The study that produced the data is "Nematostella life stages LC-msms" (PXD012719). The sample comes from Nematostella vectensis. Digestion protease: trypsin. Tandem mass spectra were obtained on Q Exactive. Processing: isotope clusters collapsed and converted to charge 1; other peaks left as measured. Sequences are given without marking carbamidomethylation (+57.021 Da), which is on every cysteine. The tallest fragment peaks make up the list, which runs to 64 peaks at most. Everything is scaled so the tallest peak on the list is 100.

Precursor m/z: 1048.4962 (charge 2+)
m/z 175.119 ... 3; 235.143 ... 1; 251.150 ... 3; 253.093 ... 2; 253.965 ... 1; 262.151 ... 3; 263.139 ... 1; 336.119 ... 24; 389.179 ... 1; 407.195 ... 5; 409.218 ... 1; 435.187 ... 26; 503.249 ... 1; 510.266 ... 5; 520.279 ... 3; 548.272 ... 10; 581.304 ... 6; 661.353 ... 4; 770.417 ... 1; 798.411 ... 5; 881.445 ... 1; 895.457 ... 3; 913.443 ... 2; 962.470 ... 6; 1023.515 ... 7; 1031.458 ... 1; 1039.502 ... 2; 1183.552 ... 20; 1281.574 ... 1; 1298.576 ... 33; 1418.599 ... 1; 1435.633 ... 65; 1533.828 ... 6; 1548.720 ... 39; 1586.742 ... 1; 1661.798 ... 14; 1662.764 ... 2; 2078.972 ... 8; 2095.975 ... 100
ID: GDYVILHDCGANSLATFSR
How sure: almost certain, 99%
Close rivals: none found
Chemical formula: C90H138N26O30S
Monoisotopic mass: 2094.9793 Da
Precursor error: -0.7 ppm
Bonds covered: 14 of 18
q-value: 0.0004
Protein: Orn/DAP/Arg decarboxylase 2 N-terminal domain-containing protein (NEMVEDRAFT_v1g237274, A7SHW6)
Protein positions: 385-403
Taxon: Nematostella vectensis
Observed mass: 2094.978 Da
Interpreted peaks: 175.12 is y1+, 235.14 is int YV-CO, 251.15 is int LH, 253.09 is int HD, 262.15 is y2+, 263.14 is int YV, 336.12 is b3+, 407.20 is a4+, 409.22 is y3+, 435.19 is b4+, 510.27 is y4+, 520.28 is a5+, 548.27 is b5+, 581.30 is y5+, 661.35 is b6+, 770.42 is a7+, 798.41 is b7+, 895.46 is y8+, 913.44 is b8+, 962.47 is y17++, 1023.52 is y10+, 1183.55 is y11+, 1298.58 is y12+, 1418.60 is y13-NH3+, 1435.63 is y13+, 1548.72 is y14+, 1661.80 is y15+, 2095.98 is parent+